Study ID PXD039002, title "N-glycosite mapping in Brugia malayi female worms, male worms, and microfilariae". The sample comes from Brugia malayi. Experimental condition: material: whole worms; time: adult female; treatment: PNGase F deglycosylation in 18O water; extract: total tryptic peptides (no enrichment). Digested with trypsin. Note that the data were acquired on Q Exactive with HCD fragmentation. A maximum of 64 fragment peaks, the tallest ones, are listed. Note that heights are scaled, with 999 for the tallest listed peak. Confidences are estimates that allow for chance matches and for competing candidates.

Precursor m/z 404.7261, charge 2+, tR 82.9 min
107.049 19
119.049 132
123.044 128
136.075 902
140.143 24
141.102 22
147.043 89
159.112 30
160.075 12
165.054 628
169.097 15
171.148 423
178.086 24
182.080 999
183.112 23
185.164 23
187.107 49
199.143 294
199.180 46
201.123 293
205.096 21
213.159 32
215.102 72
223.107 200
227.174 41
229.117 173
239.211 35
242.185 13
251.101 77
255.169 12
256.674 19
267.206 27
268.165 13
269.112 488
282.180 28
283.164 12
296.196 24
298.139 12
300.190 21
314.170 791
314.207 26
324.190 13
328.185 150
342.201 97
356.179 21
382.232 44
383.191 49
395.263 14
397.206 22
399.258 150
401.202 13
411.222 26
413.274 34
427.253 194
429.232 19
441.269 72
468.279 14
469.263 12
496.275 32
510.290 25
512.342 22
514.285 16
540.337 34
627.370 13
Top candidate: VVDLISY
Confidence in the match: 90%
Formula: C38H61N7O12
Calculated mass: 807.4378 Da
Precursor error: -0.2 ppm
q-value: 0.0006
Precursor neutral mass: 807.438 Da
Peaks accounted for: y1 = 182.080 | y2 = 269.112 | b2 = 199.143 | b3 = 314.170 | b4 = 427.253 | b5 = 540.337 | b6 = 627.370 | y2-H2O = 251.101 | a2 = 171.148 | a4 = 399.258 | a5 = 512.342 | internal IS-H2O = 183.112 | internal VD-CO = 187.107 | internal LI-CO = 199.180 | internal IS = 201.123 | internal VD = 215.102 | internal LI = 227.174 | internal DL = 229.117 | internal LIS-H2O = 296.196 | internal LIS = 314.207 | internal VDL = 328.185 | internal DLI = 342.201 | internal DLIS = 429.232 | internal VDLI = 441.269 | imm. Y = 136.075